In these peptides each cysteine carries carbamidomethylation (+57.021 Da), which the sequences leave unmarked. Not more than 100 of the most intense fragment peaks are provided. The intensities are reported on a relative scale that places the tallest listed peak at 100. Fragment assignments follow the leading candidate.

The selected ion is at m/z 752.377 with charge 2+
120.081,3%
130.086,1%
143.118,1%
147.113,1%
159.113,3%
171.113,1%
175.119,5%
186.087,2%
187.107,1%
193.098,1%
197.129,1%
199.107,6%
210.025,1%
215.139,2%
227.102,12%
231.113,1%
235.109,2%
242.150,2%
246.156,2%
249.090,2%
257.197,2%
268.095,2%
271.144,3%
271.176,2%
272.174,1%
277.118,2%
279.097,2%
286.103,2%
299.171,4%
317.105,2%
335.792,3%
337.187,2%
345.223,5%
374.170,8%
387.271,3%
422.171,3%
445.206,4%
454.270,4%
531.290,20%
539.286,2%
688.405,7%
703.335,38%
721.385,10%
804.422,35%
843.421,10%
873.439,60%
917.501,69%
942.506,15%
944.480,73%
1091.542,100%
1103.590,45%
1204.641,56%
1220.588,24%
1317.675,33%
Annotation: 175.12 (y1 +R), 246.16 (y2 +A), 345.22 (y3 +V), 531.29 (y5 +AD), 703.34 (y7 +GD), 873.44 (y9 +GL), 944.48 (y10 +A), 1091.54 (y11 +F), 1220.59 (y12 +E), 187.11 (b2 +SV), 159.11 (a2), 143.12 (GL-CO internal), 171.11 (GL internal), 197.13 (VP internal), 199.11 (PE-CO internal), 227.10 (PE internal), 242.15 (AGL internal), 277.12 (EF internal), 299.17 (AGLG internal), 374.17 (PEF internal), 445.21 (PEFA internal), 120.08 (imm(F))
Candidate: SVPEFAGLGDADVAR, probability 0.99
Elemental formula: C65H102N18O23
Monoisotopic mass: 1502.7365 Da
Intensity explained: 54%
Bonds covered: 10 of 14
Observed mass: 1502.739 Da
Specificity: one end was not made by the enzyme

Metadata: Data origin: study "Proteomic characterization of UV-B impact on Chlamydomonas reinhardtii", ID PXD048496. The sample was sourced from Chlamydomonas reinhardtii. Proteolysis was carried out with trypsin. For these measurements the instrument was Q Exactive HF.